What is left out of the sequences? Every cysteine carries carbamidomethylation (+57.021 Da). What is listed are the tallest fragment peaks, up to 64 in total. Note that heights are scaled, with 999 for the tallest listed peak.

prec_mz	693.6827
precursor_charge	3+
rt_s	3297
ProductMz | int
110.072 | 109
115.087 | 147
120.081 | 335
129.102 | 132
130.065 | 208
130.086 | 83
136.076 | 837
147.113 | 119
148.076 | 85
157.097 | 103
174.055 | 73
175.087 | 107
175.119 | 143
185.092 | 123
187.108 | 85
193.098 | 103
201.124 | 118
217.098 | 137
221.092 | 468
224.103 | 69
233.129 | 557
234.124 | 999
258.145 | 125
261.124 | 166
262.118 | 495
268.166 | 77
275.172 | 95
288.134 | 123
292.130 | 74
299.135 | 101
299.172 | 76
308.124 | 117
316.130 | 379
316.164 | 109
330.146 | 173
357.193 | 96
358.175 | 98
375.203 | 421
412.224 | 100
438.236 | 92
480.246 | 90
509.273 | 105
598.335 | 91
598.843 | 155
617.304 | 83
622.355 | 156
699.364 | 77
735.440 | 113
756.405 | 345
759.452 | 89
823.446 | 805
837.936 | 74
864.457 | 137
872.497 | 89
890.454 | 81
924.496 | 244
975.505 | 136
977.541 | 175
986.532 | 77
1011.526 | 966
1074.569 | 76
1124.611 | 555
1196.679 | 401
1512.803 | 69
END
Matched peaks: 110.072 is imm. H | 129.102 is y1-H2O | 130.086 is y1-NH3 | 136.076 is imm. Y | 147.113 is y1 | 193.098 is a2 | 221.092 is b2 | 258.145 is y2-NH3 | 275.172 is y2 | 308.124 is b3 | 358.175 is int. PYP | 438.236 is y3 | 509.273 is y4 | 598.843 is y10++ | 622.355 is y5 | 699.364 is y11-NH3++ | 735.440 is y6 | 756.405 is y12++ | 837.936 is y13++ | 872.497 is y7 | 1196.679 is y10
Best candidate: YGSPYPW(+31.99)PLNHILAYQK
Probability correct: 90%
Precursor error: +0.1 ppm
Cleavages seen: 12 of 16
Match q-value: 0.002
Protein's organism: Homo sapiens
Precursor neutral mass: 2078.026 Da

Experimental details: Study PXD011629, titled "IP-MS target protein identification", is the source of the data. Experimental condition: material: SDS-PAGE gel band of immunoprecipitate; treatment: immunoprecipitation with monoclonal antibody; extract: antibody pull-down, in-gel digest. Digestion enzyme: trypsin. Fragment ions were generated by HCD.